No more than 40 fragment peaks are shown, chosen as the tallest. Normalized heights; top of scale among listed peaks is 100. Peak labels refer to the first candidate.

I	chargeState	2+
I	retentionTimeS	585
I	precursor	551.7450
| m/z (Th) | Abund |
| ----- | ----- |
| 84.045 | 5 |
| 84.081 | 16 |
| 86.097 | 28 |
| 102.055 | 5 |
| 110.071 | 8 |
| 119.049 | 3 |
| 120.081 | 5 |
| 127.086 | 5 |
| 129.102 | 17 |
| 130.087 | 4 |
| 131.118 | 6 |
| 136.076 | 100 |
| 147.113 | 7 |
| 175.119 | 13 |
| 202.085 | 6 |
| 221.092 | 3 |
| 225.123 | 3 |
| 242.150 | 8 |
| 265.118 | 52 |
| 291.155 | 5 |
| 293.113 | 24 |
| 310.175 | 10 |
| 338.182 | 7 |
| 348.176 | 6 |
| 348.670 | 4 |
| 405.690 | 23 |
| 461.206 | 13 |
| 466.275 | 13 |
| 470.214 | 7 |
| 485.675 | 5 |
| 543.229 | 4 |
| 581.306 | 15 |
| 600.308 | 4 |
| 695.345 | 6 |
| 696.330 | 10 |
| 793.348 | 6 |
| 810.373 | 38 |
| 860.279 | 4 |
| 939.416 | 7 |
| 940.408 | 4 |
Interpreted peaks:
136.076: imm(Y)
265.118: a2
810.373: y6
293.113: b2
405.690: y6++
84.081: imm(K-NH3)
581.306: y4
466.275: y3
175.119: y1
461.206: y7-H2O++
696.330: y5
338.182: y2
470.214: y7++
939.416: y7
793.348: y6-NH3
84.045: imm(E-H2O)
291.155: y4++
102.055: imm(E)
543.229: p-NH3++
348.670: y5++
Top candidate: YENN[Deamidated]DKYR, 70% / YEN[Deamidated]NDKYR, 25%
Species: Homo sapiens
Neutral mass: 1101.475 Da

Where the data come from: The origin of the sample is Homo sapiens. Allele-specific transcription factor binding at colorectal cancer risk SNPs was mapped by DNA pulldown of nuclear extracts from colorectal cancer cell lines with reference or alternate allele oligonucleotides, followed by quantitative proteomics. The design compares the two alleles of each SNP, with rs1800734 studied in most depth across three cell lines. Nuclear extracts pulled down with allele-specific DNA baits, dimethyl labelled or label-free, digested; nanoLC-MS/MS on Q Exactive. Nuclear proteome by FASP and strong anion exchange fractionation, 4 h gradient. Recorded for this sample: strain: LoVo. Protease for the digest: trypsin. Fragmentation: HCD.